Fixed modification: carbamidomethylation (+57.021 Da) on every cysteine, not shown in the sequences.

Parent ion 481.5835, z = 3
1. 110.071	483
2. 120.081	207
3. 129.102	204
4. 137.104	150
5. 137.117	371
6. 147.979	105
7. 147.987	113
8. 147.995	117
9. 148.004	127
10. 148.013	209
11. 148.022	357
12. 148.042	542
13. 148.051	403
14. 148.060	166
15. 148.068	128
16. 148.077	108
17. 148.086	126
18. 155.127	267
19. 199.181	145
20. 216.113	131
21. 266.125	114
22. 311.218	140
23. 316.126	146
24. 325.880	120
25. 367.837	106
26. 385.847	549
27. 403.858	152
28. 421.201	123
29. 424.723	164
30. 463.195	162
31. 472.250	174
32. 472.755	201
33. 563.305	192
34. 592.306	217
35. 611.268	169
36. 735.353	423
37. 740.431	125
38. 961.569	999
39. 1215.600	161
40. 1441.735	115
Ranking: no peptide assigned
Observed mass: 1441.729 Da

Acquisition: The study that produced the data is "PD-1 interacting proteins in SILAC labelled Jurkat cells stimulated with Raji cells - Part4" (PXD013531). organism=Homo sapiens. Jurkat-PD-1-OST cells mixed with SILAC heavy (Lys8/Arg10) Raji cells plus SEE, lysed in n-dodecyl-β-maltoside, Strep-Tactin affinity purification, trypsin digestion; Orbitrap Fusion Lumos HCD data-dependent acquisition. Recorded for this sample: strain: Jurkat T cells with heavy-labelled Raji B cells; material: PD-1-OST affinity-purified complexes from cell lysate; extract: Strep-Tactin affinity purification. The digest was prepared with trypsin. Spectra from Orbitrap Fusion Lumos. Multiply charged fragments may be listed at their singly charged m/z, since the data were charge-deconvoluted.